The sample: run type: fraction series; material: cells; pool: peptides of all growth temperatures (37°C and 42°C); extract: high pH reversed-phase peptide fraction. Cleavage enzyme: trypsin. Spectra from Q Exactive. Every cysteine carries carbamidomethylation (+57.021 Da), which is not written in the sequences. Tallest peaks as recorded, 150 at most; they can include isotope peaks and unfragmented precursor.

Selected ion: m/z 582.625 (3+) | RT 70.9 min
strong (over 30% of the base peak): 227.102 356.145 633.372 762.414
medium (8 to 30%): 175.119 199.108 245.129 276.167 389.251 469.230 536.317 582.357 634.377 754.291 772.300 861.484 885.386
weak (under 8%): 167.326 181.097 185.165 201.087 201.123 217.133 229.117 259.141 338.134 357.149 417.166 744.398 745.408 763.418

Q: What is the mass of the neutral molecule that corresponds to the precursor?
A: 1744.853 Da, i.e. (m/z − 1.00728) × 3.

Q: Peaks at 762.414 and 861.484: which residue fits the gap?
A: Taking the difference yields 99.070, in agreement with valine (V), residue mass 99.068.

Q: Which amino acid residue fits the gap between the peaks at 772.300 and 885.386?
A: A difference of 113.086 is observed; it matches leucine or isoleucine (L/I), residue mass 113.084.

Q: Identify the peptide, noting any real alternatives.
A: ESAEPEELVEPFLTR (99%)

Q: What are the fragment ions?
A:
mz,ion
175.119,y1
199.108,int EP-CO
201.087,int AE
201.123,int VE-CO
217.133,int PF-CO
227.102,int EP
229.117,int VE
245.129,int PF
259.141,y2-NH3
276.167,y2
338.134,int EPE-H2O
356.145,int EPE
357.149,int EPE iso1
389.251,y3
417.166,b4
469.230,int PEEL
536.317,y4
633.372,y5
634.377,y5 iso1
744.398,y6-H2O
745.408,y6-H2O iso1
754.291,b7-H2O
762.414,y6
763.418,y6 iso1
772.300,b7
861.484,y7
885.386,b8

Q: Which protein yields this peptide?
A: Exoribonuclease 2 (rnb, Q8X7D6), residues 71 to 85.